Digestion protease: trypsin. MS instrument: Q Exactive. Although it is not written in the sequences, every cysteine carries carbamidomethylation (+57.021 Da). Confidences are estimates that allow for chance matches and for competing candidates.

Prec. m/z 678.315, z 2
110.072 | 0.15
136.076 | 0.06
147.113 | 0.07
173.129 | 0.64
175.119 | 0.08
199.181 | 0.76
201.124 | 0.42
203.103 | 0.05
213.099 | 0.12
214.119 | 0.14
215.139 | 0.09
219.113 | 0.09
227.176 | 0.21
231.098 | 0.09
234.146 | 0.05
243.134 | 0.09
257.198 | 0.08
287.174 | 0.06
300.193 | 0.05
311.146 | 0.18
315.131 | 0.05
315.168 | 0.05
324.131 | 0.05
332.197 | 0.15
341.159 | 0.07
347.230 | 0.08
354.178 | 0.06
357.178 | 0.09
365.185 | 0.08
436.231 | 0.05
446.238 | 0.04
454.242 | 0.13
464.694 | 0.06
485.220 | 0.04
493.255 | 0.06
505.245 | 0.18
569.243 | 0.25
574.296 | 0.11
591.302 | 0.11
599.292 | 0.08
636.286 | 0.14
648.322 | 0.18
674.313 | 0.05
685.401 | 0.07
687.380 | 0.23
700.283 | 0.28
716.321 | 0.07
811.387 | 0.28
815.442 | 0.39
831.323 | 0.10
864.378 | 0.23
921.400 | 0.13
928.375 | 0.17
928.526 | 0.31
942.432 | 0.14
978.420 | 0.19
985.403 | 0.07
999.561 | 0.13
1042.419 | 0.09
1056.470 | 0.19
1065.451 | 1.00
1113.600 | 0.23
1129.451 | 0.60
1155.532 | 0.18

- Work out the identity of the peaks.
  * 147.113 = y(1) +K
* 365.185 = y(3) +SM
* 569.243 = y(5) +GM(+15.99)
* 700.283 = y(6) +M
* 831.323 = y(7) +M
* 928.375 = y(8) +P
* 464.694 = y(8)++
* 985.403 = y(9) +G
* 1042.419 = y(10) +G
* 1129.451 = y(11) +S
* 227.176 = b(2) +II
* 505.245 = y(5)-CH4SO
* 636.286 = y(6)-CH4SO
* 864.378 = y(8)-CH4SO
* 921.400 = y(9)-CH4SO
* 978.420 = y(10)-CH4SO
* 1065.451 = y(11)-CH4SO
* 199.181 = a(2)
* 315.168 = int ISGG

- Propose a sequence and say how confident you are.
  1. IISGGPMMGM(+15.99)SMK | fairly high
2. IISGGPMMGMSM(+15.99)K | very low
Positional isomers that this scan does not fully resolve.
Likely co-fragmented peptide: IENALQLQAAER (2+, m/z 678.37): y(1) 175.119, b(2) 243.134, b(3) 357.178, y(4) 446.238, y(5) 574.296, y(6) 687.380, y(7) 815.442, y(8) 928.526, y(9) 999.561, y(10) 1113.600